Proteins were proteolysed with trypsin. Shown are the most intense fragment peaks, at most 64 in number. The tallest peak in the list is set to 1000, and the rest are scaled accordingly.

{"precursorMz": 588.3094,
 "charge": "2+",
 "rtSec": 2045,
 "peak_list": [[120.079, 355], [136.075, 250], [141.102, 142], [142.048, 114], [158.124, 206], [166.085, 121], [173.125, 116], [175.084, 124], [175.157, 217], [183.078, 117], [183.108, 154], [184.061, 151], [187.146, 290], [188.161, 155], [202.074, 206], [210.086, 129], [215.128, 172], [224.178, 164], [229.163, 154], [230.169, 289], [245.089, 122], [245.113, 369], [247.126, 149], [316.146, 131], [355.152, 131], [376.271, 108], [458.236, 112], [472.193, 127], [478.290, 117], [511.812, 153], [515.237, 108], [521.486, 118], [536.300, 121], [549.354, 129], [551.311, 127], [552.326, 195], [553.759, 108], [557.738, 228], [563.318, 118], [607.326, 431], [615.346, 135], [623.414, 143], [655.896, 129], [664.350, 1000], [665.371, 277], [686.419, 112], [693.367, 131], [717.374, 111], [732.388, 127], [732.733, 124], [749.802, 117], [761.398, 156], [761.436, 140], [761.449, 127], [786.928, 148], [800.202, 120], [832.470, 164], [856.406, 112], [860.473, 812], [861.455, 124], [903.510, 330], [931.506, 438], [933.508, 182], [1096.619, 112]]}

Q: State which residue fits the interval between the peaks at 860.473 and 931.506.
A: They sit 71.033 apart, and that matches alanine (A) (residue mass 71.037).

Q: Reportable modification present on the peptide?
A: Yes - a TMT 6/10/11-plex tag on the N-terminus.

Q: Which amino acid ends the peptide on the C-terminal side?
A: Glutamate, symbol E.

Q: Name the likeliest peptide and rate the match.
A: (tmt)-FTEGPVAPE
ID confidence: 98%
Could also be: nothing close

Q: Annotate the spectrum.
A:
y_2: 245.113
y_3: 316.146
b_2: 478.290
b_3: 607.326
b_4: 664.350
b_5: 761.398
b_6: 860.473
b_7: 931.506
a_6: 832.470
a_7: 903.510
Imm-F: 120.079
cleaved tag: 230.169

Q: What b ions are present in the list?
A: b2, b3, b4, b5, b6 and b7.

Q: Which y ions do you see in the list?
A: y2 and y3.